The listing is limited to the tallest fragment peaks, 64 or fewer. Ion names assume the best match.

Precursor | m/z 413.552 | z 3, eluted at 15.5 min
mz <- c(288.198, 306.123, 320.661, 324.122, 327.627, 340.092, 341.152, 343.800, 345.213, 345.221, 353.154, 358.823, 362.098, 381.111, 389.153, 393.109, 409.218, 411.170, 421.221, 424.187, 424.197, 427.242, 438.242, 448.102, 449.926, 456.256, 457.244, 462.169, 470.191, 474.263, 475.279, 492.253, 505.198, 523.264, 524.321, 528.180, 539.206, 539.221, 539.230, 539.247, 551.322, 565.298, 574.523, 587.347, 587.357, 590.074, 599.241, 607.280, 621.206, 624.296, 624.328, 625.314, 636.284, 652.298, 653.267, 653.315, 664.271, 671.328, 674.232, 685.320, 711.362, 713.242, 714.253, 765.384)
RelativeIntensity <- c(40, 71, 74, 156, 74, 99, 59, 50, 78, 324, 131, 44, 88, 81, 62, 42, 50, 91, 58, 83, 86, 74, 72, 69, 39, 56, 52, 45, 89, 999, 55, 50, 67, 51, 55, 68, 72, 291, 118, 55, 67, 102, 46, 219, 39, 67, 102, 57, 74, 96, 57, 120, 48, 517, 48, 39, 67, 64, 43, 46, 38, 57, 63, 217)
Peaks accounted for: y4 at 474.26, b6 at 652.30, y3 at 345.22, b5 at 539.22, y5 at 587.35, b7 at 765.38, b3 at 353.15, b4 at 424.20, y4-H2O at 456.26, y4-NH3 at 457.24, y2 at 288.20
Likeliest peptide: SQHADLLEGIR
Estimated probability: 99%
Modified residues: none | Elemental formula: C52H87N17O18 | Monoisotopic mass: 1237.6415 Da | Cleavages seen: 7 of 10 | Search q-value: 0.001 | From protein: ATP synthase subunit alpha (atpA, Q9A2V7) | Protein positions: 475-485 | Taxon: Caulobacter vibrioides | Precursor neutral mass: 1237.634 Da | Termini: one end was not made by the enzyme | Order not fixed by the main ion series: S1-H3, I10-R11

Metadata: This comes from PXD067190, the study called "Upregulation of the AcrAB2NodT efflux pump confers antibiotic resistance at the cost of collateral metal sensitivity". The sample derives from Caulobacter vibrioides. Sample details: material: whole cells (total protein fraction). Cleavage enzyme: trypsin. MS used: timsTOF Pro.